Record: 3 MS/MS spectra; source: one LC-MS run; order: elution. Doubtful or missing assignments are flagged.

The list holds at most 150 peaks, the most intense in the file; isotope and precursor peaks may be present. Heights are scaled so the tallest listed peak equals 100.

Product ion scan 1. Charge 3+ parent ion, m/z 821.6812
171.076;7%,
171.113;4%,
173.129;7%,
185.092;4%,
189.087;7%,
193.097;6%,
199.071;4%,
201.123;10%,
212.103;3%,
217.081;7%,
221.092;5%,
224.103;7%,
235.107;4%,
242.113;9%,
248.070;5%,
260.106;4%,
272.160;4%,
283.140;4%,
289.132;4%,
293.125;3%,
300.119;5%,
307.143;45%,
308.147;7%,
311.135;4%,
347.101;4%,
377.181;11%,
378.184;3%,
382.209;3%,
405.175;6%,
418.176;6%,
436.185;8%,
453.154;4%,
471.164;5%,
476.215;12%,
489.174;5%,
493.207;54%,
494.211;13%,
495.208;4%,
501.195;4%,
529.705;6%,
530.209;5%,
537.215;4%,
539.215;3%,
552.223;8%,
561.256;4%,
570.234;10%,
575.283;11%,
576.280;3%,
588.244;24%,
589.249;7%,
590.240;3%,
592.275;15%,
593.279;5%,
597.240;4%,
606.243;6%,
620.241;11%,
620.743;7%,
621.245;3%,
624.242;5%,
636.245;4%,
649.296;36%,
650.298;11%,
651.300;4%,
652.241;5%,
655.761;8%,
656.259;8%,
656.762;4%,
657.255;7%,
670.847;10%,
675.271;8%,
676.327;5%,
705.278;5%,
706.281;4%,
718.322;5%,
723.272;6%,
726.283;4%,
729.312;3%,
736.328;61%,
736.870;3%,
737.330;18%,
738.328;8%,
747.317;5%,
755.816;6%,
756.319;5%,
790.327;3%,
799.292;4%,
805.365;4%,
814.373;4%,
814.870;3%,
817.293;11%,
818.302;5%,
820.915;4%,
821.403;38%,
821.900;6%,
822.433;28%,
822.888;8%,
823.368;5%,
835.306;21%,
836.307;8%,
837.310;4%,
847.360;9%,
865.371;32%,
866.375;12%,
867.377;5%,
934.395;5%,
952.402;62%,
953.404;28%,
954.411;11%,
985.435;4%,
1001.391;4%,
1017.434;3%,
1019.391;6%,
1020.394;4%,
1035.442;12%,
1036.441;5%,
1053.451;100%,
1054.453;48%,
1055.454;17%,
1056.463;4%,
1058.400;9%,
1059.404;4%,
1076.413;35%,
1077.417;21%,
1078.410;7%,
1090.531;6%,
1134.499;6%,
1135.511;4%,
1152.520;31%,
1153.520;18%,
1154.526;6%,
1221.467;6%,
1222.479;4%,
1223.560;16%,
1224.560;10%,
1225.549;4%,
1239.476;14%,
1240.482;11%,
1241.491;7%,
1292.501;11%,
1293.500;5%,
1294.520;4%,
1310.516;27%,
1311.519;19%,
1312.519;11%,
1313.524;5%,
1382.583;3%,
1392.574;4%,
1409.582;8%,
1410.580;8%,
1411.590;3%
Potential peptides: {"GPSSC(cam)VSC(cam)PSGYAVTSESGVGEC(cam)K via the M+1 peak": 0.99}
Modifications: carbamidomethylation on C5, carbamidomethylation on C8 and carbamidomethylation on C23
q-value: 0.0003
Residues the ladder does not order: G1-S3, S4-C5, P9-S10, C23-K24
Interpreted peaks: int TS-H2O 171.076 | int AV 171.113 | int VT-CO 173.129 | int PS 185.092 | int TS 189.087 | int GY-CO 193.097 | int SE-H2O 199.071 | int VT 201.123 | int SE 217.081 | int GY 221.092 | b3-H2O 224.103 | int YA 235.107 | b3 242.113 | int SC(cam) 248.070 | int C(cam)V 260.106 | int AVT 272.160 | y2-H2O 289.132 | y2 307.143 | y2 isotope 308.147 | b4-H2O 311.135 | int GEC(cam) 347.101 | int PSGY 405.175 | y3-H2O 418.176 | y3 436.185 | b5-H2O 471.164 | int PSGYA 476.215 | b5 489.174 | y4 493.207 | y4 isotope 494.211 | b6-H2O 570.234 | int PSGYAV 575.283 | b6 588.244 | b6 isotope 589.249 | y5 592.275 | y5 isotope 593.279 | y6 649.296 | y6 isotope 650.298 | y6 2nd isotope 651.300 | b7 675.271 | y7-H2O 718.322 | y7 736.328 | y7 isotope 737.330 | y7 2nd isotope 738.328 | y16-H2O 2+ 805.365 | y16 2+ 814.373 | y16 2+ isotope 814.870 | b8-H2O 817.293 | b8-H2O isotope 818.302 | b8 835.306 | b8 isotope 836.307 | b8 2nd isotope 837.310 | y8-H2O 847.360 | y8 865.371 | y8 isotope 866.375 | y8 2nd isotope 867.377 | y9-H2O 934.395 | y9 952.402 | y9 isotope 953.404 | y9 2nd isotope 954.411 | b10 1019.391 | b10 isotope 1020.394 | y10-H2O 1035.442 | y10-H2O isotope 1036.441 | y10 1053.451 | y10 isotope 1054.453 | y10 2nd isotope 1055.454 | y10 3rd isotope 1056.463 | b11-H2O 1058.400 | b11-H2O isotope 1059.404 | b11 1076.413 | b11 isotope 1077.417 | y11-H2O 1134.499 | y11-H2O isotope 1135.511 | y11 1152.520 | y11 isotope 1153.520 | y11 2nd isotope 1154.526 | b12-H2O 1221.467 | b12-H2O isotope 1222.479 | y12 1223.560 | y12 isotope 1224.560 | b12 1239.476 | b12 isotope 1240.482 | b12 2nd isotope 1241.491 | b13-H2O 1292.501 | b13-H2O isotope 1293.500 | b13 1310.516 | b13 isotope 1311.519 | b13 2nd isotope 1312.519 | b13 3rd isotope 1313.524 | b14 1409.582 | b14 isotope 1410.580 | b14 2nd isotope 1411.590

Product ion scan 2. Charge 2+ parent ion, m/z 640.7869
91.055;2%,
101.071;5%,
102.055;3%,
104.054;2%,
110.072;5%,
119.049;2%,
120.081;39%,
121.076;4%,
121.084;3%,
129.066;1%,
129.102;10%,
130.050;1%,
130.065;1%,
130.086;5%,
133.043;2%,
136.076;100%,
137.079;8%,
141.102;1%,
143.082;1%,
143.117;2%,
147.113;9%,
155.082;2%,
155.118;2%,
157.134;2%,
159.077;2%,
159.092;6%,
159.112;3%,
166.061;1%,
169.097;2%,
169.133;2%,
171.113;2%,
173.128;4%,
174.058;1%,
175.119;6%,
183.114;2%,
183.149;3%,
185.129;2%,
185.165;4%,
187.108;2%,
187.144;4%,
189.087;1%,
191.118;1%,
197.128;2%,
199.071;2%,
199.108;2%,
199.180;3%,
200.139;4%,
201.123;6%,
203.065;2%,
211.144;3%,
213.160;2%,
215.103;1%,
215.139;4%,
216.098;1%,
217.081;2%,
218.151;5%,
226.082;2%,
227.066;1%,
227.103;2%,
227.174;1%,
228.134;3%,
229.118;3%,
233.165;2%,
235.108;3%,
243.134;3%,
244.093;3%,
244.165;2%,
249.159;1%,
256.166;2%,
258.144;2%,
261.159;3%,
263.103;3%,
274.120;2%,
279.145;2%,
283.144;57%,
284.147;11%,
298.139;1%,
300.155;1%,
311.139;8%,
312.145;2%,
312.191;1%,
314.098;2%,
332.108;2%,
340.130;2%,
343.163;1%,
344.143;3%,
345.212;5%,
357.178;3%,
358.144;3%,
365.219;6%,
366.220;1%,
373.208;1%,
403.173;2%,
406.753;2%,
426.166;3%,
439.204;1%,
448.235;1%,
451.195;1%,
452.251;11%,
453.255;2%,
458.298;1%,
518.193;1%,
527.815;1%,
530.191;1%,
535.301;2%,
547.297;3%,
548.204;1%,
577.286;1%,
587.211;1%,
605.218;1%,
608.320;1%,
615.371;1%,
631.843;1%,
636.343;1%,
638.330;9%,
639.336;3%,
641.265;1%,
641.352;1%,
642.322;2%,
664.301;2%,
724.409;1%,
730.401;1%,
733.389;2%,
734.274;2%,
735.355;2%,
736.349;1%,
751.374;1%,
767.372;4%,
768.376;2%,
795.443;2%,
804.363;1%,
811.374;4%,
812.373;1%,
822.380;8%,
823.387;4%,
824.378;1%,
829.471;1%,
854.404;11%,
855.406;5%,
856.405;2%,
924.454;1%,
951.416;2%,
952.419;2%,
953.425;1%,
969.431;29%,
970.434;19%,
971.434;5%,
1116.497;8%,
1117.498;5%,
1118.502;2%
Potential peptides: {"YFDSEWSFAK via the M+1 peak": 0.99}
Modifications: none
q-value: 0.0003
Residues the ladder does not order: none
Interpreted peaks: immonium E 102.055 | immonium F 120.081 | immonium F isotope 121.084 | y1-H2O 129.102 | y1-NH3 130.086 | immonium Y 136.076 | immonium Y isotope 137.079 | y1 147.113 | immonium W 159.092 | int SE-CO 189.087 | int SE-H2O 199.071 | y2-H2O 200.139 | y2-NH3 201.123 | int DS 203.065 | int SE 217.081 | y2 218.151 | int SF 235.108 | int FD 263.103 | int WS 274.120 | a2 283.144 | a2 isotope 284.147 | b2 311.139 | b2 isotope 312.145 | int DSE-H2O 314.098 | int DSE 332.108 | y3 365.219 | y3 isotope 366.220 | b3 426.166 | y4 452.251 | y4 isotope 453.255 | y5 638.330 | y5 isotope 639.336 | y6 767.372 | y6 isotope 768.376 | y7 854.404 | y7 isotope 855.406 | y7 2nd isotope 856.405 | y8-H2O 951.416 | y8-H2O isotope 952.419 | y8-H2O 2nd isotope 953.425 | y8 969.431 | y8 isotope 970.434 | y8 2nd isotope 971.434 | y9 1116.497 | y9 isotope 1117.498 | y9 2nd isotope 1118.502

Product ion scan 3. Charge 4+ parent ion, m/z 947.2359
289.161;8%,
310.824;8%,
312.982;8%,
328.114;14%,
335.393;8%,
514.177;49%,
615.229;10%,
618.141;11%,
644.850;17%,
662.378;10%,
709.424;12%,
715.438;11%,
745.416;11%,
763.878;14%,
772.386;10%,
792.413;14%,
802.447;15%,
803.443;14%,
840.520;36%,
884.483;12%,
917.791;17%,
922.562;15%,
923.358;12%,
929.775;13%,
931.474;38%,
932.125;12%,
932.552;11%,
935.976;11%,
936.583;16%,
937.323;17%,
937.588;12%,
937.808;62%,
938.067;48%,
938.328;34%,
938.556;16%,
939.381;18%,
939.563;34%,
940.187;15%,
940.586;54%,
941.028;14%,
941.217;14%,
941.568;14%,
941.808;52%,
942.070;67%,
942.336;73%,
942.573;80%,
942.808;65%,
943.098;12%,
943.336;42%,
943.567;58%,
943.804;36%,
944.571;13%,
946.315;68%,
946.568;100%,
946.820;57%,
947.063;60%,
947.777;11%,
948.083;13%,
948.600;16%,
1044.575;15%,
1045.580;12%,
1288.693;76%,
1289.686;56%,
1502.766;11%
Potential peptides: {"LPIYYNPLHTGAIEVTTPDDADVPFIEGETILNR via the M+2 peak": 0.60}
Interpreted peaks: y2 289.161 | y11 2+ 644.850 | y6 745.416 | y7 802.447 | y8 931.474 | y9 1044.575 | y9 isotope 1045.580 | y11 1288.693 | y11 isotope 1289.686 | y13 1502.766

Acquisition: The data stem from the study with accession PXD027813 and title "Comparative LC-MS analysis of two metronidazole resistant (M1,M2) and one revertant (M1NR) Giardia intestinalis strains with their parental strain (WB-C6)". The sample derives from Giardia lamblia ATCC 50803. Trophozoites grown to 80% confluence in TYI-S-33, PBS-washed pellets lysed in octyl glucopyranoside/6 M urea, reduced, alkylated, on-filter trypsin digest; label-free 150 min C18 reversed-phase gradient on Q Exactive Plus Orbitrap. Sample details: material: trophozoite cells; medium: TYI-S-33; strain: WB-C6; genotype: parental, metronidazole sensitive. Protease for the digest: trypsin. Which instrument and fragmentation? Q Exactive Plus and HCD.